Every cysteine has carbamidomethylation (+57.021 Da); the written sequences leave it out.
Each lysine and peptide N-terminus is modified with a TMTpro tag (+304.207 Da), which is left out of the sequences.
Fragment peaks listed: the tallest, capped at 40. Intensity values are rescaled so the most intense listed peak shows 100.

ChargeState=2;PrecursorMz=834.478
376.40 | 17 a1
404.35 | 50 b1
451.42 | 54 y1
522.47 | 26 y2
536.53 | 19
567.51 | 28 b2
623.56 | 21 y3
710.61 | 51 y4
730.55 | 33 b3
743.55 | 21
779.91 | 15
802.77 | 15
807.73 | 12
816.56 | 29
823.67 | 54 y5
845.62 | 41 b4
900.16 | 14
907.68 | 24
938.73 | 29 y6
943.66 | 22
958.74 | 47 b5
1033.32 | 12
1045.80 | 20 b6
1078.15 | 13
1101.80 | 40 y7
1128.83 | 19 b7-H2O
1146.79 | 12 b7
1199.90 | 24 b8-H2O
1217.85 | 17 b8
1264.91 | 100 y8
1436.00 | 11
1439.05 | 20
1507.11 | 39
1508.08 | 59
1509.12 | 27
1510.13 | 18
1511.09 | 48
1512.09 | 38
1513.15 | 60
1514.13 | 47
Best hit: VYYDISTAK
Probability: 0.99
Modified residues: only the fixed ones
Formula: C65[13C]14H124N12[15N]4O22
Calculated mass: 1666.9427 Da
Intensity explained: 55%
Backbone bonds with an ion: 8 of 8

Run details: Origin (species): Homo sapiens. HEK293T lysate mixed with EGTA, CaCl2, MgCl2 or both, heated 42-62 °C, soluble fraction collected; reduced, alkylated, SP3 cleanup, LysC/trypsin digestion, TMTpro labelling, fractionation; Orbitrap Eclipse LC-MS/MS. Conditions of this sample: strain: HEK293T; material: cell lysate, soluble fraction after heating; treatment: thermal gradient 42-62 °C (PISA). Proteins were cut into peptides with trypsin. The measurements used Orbitrap Eclipse as the mass spectrometer and CID for fragmentation. Expect fragment mass errors of up to 0.5 m/z.